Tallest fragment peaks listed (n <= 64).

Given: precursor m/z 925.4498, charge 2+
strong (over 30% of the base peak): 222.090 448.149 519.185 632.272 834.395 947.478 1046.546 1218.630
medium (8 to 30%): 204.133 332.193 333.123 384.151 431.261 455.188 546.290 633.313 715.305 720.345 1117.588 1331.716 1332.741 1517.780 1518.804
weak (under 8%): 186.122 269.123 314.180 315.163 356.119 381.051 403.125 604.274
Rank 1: [+57.0215]-M[+15.9949]QDAITAVINSSDVQGK
Certainty: moderate, 75%
Labelled peaks:
- y2-18, 186.12
- y2, 204.13
- b2-64, 269.12
- y3-18, 314.18
- y3-17, 315.16
- y3, 332.19
- b2, 333.12
- b3-64, 384.15
- y4, 431.26
- b3, 448.15
- b4-64, 455.19
- b4, 519.19
- y5, 546.29
- a5, 604.27
- b5, 632.27
- y6, 633.31
- b6-18, 715.31
- y7, 720.35
- y8, 834.40
- y9, 947.48
- y10, 1046.55
- y11, 1117.59
- y12, 1218.63
- y13, 1331.72
- y15, 1517.78

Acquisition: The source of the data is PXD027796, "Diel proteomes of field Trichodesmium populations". The sample: organism: Trichodesmium; material: colonies of mixed morphology; setting: open ocean surface, subtropical Atlantic; extract: SDS protein extract, tryptic digest. Proteins were digested with trypsin. MS used: Q Exactive HF.